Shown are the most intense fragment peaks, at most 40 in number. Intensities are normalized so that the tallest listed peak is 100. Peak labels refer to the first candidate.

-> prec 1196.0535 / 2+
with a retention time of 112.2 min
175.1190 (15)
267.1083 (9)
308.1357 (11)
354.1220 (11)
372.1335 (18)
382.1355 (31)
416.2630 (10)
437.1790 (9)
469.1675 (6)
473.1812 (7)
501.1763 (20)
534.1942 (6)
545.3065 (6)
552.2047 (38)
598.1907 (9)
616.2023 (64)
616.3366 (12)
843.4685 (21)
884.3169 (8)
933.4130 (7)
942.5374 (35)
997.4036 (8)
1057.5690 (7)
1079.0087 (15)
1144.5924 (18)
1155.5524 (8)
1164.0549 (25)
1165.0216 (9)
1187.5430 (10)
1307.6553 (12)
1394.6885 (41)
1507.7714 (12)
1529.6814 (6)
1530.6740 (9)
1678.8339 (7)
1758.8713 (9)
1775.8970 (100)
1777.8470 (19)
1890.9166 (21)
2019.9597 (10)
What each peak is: 175.1190 is y1; 267.1083 is internal HE; 308.1357 is b3-CH4SO; 354.1220 is b3-H2O; 372.1335 is b3; 382.1355 is internal HED; 416.2630 is y3; 437.1790 is b4-CH4SO; 469.1675 is internal SHED; 473.1812 is a4; 501.1763 is b4; 545.3065 is y4; 552.2047 is b5-CH4SO; 598.1907 is b5-H2O; 616.2023 is b5; 616.3366 is y5; 843.4685 is y8; 884.3169 is b8; 942.5374 is y9; 997.4036 is b9; 1057.5690 is y10; 1079.0087 is y20 2+; 1144.5924 is y11; 1164.0549 is parent-CH4SO 2+; 1187.5430 is parent-NH3 2+; 1307.6553 is y12; 1394.6885 is y13; 1507.7714 is y14; 1678.8339 is y16; 1758.8713 is y17-NH3; 1775.8970 is y17; 1890.9166 is y18; 2019.9597 is y19
Candidate sequences:
  M(+15.99)SHEDPGNISYSDVGGLAEQIR (99%)
Mods: oxidation on M1; Chemical formula: C99H155N29O38S; Theoretical neutral mass: 2390.0809 Da; Explained intensity: 91%; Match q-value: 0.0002; Neutral mass: 2390.092 Da

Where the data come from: Organisms in this study: Caenorhabditis elegans and Homo sapiens. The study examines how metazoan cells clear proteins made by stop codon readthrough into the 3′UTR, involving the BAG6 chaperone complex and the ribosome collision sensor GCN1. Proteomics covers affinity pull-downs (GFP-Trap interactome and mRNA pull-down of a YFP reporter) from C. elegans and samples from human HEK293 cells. Protease: trypsin. MS2 spectra: HCD, acquired on Q Exactive HF.